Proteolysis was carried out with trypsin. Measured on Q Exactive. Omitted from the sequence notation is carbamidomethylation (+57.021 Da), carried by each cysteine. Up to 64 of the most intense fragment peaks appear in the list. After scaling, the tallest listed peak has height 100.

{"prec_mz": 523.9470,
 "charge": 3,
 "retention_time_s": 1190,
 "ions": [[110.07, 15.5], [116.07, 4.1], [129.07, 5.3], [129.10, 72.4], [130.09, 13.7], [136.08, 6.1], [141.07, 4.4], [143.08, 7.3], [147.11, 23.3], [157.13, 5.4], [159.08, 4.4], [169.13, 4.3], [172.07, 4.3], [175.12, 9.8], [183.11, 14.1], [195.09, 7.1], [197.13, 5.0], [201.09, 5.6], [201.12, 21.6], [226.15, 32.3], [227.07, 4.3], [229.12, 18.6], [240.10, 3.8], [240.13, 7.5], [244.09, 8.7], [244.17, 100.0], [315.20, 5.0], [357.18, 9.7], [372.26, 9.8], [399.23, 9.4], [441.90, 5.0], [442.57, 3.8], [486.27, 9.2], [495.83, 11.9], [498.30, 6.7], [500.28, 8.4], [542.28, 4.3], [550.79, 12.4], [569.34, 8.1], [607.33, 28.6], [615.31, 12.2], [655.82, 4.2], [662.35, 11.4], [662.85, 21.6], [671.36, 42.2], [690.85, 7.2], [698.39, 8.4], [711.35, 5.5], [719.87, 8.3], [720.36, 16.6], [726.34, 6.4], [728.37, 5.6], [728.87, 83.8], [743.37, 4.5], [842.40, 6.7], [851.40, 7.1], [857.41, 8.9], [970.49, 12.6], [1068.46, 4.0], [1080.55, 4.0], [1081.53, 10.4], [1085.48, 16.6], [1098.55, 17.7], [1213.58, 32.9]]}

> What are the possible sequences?
IDQLERENAEKPK
Certainty: almost certain, 99%
Close rivals: nothing close

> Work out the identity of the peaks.
129.10 [y1-H2O], 130.09 [y1-NH3], 147.11 [y1], 201.09 [int(AE)], 201.12 [a2], 226.15 [y2-H2O], 229.12 [b2], 244.09 [int(DQ)], 244.17 [y2], 357.18 [b3], 372.26 [y3], 399.23 [int(LER)], 486.27 [y8^2], 550.79 [y9^2], 607.33 [y10^2], 662.35 [y11-H2O^2], 662.85 [y11-NH3^2], 671.36 [y11^2], 719.87 [y12-H2O^2], 720.36 [y12-NH3^2], 728.87 [y12^2]